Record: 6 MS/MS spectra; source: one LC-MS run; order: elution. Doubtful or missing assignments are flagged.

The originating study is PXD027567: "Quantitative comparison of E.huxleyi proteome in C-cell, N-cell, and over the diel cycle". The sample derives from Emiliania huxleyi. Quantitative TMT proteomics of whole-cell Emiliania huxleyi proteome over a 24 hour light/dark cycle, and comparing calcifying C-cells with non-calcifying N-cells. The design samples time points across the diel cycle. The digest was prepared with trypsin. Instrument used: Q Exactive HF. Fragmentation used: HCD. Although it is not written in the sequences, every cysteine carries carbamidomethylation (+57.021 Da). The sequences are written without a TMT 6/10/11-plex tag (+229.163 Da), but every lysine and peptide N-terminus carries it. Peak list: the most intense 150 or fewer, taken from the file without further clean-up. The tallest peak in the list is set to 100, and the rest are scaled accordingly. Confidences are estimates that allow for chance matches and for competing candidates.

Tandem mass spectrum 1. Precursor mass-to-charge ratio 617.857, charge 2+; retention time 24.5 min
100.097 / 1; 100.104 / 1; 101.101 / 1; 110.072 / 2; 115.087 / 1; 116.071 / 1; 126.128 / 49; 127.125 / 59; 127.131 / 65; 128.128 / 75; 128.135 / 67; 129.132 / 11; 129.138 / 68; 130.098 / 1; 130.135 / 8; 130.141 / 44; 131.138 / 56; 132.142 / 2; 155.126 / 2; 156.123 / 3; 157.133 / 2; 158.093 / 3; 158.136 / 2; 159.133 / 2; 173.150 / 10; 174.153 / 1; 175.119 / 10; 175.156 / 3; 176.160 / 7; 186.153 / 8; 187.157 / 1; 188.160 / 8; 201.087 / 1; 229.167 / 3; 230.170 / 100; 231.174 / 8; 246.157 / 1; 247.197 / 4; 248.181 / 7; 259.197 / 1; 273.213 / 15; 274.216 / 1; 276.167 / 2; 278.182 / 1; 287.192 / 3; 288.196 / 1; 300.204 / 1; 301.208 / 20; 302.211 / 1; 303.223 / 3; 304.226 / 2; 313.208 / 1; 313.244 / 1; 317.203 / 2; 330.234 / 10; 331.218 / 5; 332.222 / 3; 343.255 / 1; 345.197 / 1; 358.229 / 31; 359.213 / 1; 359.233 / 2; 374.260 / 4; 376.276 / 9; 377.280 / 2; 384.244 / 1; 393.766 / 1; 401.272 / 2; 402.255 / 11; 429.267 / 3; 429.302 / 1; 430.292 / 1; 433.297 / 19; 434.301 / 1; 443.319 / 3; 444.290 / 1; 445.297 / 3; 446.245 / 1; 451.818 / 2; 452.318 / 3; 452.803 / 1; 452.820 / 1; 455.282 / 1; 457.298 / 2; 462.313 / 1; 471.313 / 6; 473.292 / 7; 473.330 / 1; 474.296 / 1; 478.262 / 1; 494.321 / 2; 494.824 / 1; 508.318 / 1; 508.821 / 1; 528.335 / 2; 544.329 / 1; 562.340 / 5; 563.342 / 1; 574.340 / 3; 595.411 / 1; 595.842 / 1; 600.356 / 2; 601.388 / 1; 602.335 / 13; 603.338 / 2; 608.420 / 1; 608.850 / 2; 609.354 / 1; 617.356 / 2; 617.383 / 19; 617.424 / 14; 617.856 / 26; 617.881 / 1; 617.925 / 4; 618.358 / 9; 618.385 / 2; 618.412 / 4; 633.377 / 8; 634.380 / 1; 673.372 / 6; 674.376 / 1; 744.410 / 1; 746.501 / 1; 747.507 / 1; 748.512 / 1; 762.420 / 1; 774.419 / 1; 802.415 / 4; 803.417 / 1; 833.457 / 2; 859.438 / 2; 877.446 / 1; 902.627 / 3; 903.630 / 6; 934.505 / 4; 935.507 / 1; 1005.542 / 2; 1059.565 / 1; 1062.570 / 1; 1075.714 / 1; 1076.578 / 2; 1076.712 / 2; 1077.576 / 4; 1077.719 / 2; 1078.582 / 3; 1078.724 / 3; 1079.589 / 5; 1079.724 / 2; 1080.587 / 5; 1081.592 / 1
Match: ATAEEQK
Posterior probability: 60%
Close rivals: none
Observed mass: 1233.699 Da
Annotation:
y1+ 376.276
y3+ 633.377
y4+ 762.420
y5+ 833.457
y6+ 934.505
b1+ 301.208
b2+ 402.255
b3+ 473.292
b4+ 602.335
b6+ 859.438
y4-H2O+ 744.410
b2-H2O+ 384.244
b3-H2O+ 455.282
a1+ 273.213
a2+ 374.260
a3+ 445.297
a4+ 574.340
precursor-H2O++ 608.850
precursor++ 617.856
cleaved tag 230.170
reporter 126.128
reporter 127.125
reporter 127.131
reporter 128.128
reporter 128.135
reporter 129.132
reporter 129.138
reporter 130.135
reporter 130.141
reporter 131.138
reporter M+1 132.142
cleaved tag M+1 231.174
a1+ M+1 274.216
b1+ M+1 302.211
y1+ M+1 377.280
b3+ M+1 474.296
b4+ M+1 603.338
precursor-H2O++ M+1 609.354
precursor++ M+1 618.358
y3+ M+1 634.380
y6+ M+1 935.507

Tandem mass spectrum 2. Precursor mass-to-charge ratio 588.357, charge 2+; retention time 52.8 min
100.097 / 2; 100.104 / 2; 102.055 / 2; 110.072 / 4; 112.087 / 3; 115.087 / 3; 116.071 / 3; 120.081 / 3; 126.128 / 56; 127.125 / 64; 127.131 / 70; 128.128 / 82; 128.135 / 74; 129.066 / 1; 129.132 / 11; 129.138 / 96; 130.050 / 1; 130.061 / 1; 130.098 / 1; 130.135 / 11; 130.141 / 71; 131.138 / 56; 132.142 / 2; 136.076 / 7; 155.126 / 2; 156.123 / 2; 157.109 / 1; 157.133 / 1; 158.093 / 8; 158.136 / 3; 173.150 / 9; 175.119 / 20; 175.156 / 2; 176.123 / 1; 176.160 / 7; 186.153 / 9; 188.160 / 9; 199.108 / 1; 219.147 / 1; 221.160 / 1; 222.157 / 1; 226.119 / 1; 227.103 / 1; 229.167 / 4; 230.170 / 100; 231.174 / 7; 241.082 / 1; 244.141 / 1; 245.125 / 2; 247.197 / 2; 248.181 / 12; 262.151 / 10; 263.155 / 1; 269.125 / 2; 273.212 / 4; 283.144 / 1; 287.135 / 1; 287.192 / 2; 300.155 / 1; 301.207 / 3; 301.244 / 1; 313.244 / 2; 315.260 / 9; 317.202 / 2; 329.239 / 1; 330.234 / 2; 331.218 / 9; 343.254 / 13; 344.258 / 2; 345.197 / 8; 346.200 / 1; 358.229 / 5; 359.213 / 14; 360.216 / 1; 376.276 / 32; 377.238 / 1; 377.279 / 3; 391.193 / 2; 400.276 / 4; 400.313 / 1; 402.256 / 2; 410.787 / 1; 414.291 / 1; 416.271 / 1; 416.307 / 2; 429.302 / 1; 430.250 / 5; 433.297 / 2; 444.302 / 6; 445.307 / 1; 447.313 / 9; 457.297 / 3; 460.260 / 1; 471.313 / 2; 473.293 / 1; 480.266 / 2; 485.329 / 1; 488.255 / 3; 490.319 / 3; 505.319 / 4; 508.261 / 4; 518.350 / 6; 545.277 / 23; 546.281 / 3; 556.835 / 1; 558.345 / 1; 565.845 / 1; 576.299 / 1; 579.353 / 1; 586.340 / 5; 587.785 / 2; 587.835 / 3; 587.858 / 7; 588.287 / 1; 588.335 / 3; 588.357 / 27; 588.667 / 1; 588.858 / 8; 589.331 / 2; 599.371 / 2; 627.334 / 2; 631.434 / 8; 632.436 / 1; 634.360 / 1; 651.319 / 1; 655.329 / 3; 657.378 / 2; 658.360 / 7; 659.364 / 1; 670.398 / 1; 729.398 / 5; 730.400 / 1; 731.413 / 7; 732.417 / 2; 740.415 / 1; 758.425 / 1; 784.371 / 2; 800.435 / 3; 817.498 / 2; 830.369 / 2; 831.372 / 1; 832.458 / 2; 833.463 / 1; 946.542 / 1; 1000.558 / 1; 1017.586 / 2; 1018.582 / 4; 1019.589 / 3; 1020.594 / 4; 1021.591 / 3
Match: EADLAAK
Posterior probability: 80%
Close rivals: none
Observed mass: 1174.699 Da
Annotation:
y1+ 376.276
y2+ 447.313
y3+ 518.350
y4+ 631.434
y6+ 817.498
b1+ 359.213
b2+ 430.250
b3+ 545.277
b4+ 658.360
b5+ 729.398
b6+ 800.435
y2-H2O+ 429.302
a1+ 331.218
a2+ 402.256
precursor-H2O++ 579.353
precursor++ 588.357
int(ADL) 300.155
immonium E 102.055
cleaved tag 230.170
reporter 126.128
reporter 127.125
reporter 127.131
reporter 128.128
reporter 128.135
reporter 129.132
reporter 129.138
reporter 130.135
reporter 130.141
reporter 131.138
reporter M+1 132.142
cleaved tag M+1 231.174
b1+ M+1 360.216
y1+ M+1 377.279
b3+ M+1 546.281
precursor++ M+1 588.858
y4+ M+1 632.436
b4+ M+1 659.364
b5+ M+1 730.400

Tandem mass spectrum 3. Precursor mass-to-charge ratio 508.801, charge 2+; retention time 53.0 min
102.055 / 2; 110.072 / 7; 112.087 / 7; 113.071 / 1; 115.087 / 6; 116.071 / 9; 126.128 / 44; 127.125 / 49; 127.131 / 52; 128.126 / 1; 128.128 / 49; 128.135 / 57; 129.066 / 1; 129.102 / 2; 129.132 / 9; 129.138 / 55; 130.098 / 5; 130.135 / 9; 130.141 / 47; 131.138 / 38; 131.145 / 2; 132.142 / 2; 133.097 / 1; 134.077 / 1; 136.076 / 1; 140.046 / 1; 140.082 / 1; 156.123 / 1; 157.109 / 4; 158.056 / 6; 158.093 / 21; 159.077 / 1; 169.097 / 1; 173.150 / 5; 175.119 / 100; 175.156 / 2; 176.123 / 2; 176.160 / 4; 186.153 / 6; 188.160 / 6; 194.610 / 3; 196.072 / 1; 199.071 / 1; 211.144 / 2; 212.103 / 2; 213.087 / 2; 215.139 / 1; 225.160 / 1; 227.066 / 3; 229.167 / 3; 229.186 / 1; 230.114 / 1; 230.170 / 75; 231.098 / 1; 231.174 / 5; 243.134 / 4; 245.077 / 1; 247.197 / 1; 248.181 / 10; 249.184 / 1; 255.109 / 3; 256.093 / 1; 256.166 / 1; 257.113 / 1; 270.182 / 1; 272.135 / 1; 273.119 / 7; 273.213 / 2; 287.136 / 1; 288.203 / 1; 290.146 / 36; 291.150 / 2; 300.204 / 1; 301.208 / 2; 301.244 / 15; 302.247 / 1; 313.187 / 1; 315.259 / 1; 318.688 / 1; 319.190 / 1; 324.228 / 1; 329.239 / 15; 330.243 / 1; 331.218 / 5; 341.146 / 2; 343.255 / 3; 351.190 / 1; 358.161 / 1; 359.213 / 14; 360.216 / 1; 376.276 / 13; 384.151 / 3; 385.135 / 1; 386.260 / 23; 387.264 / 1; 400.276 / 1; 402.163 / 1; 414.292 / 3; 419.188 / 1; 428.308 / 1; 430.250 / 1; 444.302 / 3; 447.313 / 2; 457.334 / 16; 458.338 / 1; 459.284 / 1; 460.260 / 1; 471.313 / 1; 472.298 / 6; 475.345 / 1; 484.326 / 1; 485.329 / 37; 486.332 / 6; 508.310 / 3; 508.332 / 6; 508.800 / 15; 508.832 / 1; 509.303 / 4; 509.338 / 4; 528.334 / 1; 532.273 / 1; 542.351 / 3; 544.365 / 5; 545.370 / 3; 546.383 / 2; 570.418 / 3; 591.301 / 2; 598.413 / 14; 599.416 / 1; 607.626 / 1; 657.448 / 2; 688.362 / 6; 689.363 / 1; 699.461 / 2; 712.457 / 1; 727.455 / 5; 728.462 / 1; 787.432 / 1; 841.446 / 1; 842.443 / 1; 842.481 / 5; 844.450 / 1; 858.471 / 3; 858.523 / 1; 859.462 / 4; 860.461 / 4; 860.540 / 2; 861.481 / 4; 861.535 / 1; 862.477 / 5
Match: VGVIEDR
Posterior probability: 75%
Close rivals: none
Observed mass: 1015.587 Da
Annotation:
y1+ 175.119
y2+ 290.146
y3+ 419.188
y4+ 532.273
y6+ 688.362
b1+ 329.239
b2+ 386.260
b3+ 485.329
b4+ 598.413
b5+ 727.455
b6+ 842.481
y1-H2O+ 157.109
y1-NH3+ 158.093
y2-H2O+ 272.135
y2-NH3+ 273.119
y3-NH3+ 402.163
a1+ 301.244
a3+ 457.334
a4+ 570.418
a5+ 699.461
precursor++ 508.800
int(IE-CO) 215.139
int(ED-H2O) 227.066
int(IE) 243.134
int(ED) 245.077
int(GVI) 270.182
int(IED) 358.161
immonium E 102.055
immonium R-NH3 112.087
cleaved tag 230.170
reporter 126.128
reporter 127.125
reporter 127.131
reporter 128.126
reporter 128.128
reporter 128.135
reporter 129.132
reporter 129.138
reporter 130.135
reporter 130.141
reporter 131.138
reporter 131.145
reporter M+1 132.142
y1+ M+1 176.123
cleaved tag M+1 231.174
y2+ M+1 291.150
a1+ M+1 302.247
b1+ M+1 330.243
b2+ M+1 387.264
a3+ M+1 458.338
b3+ M+1 486.332
precursor++ M+1 509.303
b4+ M+1 599.416
y6+ M+1 689.363
b5+ M+1 728.462

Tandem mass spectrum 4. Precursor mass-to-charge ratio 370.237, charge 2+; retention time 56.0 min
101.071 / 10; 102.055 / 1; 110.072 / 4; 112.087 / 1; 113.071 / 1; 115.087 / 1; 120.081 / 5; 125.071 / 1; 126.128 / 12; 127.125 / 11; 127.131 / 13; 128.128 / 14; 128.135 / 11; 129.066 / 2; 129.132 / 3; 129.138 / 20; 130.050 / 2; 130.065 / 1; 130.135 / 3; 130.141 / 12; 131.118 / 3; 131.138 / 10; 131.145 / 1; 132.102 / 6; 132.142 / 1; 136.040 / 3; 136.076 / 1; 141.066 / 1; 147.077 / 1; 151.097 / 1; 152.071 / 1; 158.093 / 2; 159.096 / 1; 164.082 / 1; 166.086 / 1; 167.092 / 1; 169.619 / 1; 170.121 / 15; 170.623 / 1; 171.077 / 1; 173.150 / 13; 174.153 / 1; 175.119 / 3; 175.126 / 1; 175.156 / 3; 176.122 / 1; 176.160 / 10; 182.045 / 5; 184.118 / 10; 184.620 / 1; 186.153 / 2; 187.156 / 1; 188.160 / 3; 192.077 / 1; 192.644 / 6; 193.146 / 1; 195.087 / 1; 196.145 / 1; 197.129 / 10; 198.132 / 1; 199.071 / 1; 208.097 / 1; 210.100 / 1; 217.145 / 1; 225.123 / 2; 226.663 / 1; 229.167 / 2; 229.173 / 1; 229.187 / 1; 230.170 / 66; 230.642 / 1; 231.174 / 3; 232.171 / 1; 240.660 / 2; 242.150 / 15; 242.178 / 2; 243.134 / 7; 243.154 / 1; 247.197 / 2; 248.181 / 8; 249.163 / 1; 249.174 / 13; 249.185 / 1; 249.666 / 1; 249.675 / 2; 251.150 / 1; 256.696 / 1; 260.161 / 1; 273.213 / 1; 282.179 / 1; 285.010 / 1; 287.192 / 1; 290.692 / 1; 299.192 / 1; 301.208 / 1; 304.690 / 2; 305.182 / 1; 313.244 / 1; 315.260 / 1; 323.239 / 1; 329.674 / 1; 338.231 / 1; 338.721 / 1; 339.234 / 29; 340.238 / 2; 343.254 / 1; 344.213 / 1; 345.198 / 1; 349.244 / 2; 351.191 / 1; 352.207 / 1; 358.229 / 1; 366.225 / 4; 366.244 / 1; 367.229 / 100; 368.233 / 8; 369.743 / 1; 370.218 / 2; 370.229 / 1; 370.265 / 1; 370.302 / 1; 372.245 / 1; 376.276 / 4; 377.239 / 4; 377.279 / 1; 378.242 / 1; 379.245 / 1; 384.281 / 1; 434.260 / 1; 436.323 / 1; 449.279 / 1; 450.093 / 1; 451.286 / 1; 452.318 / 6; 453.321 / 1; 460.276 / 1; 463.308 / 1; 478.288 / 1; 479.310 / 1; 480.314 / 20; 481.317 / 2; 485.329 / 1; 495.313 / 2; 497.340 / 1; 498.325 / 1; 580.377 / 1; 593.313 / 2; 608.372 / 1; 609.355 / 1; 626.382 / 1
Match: not identified
Observed mass: 738.459 Da

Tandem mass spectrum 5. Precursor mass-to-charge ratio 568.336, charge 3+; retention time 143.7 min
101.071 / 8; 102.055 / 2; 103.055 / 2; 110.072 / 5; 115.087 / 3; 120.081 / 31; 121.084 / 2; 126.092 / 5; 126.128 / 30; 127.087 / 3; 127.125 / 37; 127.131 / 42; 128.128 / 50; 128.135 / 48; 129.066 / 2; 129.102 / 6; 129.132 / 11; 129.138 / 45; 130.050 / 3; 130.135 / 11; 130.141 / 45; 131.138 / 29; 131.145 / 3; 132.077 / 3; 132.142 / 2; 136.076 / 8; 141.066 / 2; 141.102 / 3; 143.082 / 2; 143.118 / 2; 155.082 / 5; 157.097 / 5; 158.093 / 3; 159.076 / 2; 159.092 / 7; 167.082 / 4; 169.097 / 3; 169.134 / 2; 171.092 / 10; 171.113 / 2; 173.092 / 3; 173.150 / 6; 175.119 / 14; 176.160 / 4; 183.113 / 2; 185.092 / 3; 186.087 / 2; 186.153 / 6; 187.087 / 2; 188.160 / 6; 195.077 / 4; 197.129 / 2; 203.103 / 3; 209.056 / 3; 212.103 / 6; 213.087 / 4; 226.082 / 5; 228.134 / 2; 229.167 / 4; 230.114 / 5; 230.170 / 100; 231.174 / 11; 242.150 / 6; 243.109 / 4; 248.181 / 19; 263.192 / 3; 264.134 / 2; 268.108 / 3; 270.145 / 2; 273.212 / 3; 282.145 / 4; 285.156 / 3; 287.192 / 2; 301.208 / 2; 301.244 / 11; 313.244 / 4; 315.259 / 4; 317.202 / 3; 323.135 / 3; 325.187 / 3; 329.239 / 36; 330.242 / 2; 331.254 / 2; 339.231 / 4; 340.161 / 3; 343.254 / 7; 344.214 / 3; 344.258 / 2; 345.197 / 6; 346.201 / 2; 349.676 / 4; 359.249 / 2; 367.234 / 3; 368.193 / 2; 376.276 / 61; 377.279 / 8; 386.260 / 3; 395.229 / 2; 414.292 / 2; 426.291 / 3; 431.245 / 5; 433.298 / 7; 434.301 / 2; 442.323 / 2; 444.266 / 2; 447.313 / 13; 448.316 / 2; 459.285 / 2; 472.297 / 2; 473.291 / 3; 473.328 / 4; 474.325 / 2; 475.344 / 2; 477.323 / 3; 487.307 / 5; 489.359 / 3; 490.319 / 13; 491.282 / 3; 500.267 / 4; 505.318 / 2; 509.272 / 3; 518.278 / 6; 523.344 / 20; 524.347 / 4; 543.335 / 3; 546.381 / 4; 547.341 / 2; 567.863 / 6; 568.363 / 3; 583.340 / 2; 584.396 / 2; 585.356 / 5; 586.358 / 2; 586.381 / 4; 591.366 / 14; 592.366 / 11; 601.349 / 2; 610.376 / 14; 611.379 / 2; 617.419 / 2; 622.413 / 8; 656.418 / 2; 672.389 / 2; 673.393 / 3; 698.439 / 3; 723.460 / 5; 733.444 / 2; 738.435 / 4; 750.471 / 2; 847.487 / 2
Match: VPPSINQFTNK
Posterior probability: 98%
Close rivals: none
Chemical formula: C72[13C]8H129N17[15N]2O21 | Observed mass: 1701.986 Da | Order taken from the database: N6-Q7
Annotation:
y1+ 376.276
y2+ 490.319
y3+ 591.366
y4+ 738.435
b1+ 329.239
b2+ 426.291
b3+ 523.344
b4+ 610.376
b5+ 723.460
y1-NH3+ 359.249
y2-NH3+ 473.291
a1+ 301.244
int(PPS-H2O) 264.134
int(PPS) 282.145
int(PPSI) 395.229
int(PPSIN) 509.272
immonium Q 101.071
immonium F 120.081
cleaved tag 230.170
reporter 126.128
reporter 127.125
reporter 127.131
reporter 128.128
reporter 128.135
reporter 129.132
reporter 129.138
reporter 130.135
reporter 130.141
reporter 131.138
reporter 131.145
immonium F M+1 121.084
reporter M+1 132.142
cleaved tag M+1 231.174
b1+ M+1 330.242
y1+ M+1 377.279
b3+ M+1 524.347
y3+ M+1 592.366
b4+ M+1 611.379

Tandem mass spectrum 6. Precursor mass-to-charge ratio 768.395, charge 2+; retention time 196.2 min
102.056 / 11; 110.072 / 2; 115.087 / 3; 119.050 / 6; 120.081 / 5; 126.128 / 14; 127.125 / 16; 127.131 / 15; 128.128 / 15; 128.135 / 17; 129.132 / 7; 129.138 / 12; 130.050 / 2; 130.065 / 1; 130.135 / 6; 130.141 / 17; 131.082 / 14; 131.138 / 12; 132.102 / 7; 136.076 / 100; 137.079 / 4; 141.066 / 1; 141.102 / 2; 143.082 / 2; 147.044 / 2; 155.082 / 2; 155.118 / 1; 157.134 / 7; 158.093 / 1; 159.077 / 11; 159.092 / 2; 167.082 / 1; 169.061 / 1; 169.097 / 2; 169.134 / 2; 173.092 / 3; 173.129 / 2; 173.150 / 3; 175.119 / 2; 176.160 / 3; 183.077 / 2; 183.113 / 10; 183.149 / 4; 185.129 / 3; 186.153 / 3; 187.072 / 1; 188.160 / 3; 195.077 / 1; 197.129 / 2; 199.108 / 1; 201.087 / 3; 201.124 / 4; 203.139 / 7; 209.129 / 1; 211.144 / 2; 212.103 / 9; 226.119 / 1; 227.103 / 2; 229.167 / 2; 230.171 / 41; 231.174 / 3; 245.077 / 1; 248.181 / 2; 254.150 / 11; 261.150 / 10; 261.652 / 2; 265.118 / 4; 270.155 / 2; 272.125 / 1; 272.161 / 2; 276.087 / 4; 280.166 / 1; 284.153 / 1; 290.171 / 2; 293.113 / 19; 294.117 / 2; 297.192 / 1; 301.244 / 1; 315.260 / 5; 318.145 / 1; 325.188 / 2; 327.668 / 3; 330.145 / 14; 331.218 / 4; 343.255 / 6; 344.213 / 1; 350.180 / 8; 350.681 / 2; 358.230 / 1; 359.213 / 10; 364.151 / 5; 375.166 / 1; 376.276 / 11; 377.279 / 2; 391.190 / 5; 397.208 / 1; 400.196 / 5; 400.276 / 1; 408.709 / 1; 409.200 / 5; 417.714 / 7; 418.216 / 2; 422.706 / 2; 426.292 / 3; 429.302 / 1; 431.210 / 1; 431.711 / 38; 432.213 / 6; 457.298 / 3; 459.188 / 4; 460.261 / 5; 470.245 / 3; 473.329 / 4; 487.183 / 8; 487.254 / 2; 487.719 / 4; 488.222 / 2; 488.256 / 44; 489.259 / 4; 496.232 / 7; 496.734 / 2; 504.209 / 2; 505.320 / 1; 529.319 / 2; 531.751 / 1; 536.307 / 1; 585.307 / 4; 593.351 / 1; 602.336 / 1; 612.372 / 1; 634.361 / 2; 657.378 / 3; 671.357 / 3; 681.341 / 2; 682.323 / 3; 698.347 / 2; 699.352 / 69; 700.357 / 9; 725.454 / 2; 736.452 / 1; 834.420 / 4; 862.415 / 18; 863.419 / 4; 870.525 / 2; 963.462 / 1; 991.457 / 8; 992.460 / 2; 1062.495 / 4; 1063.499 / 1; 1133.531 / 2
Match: no reliable match
Observed mass: 1534.775 Da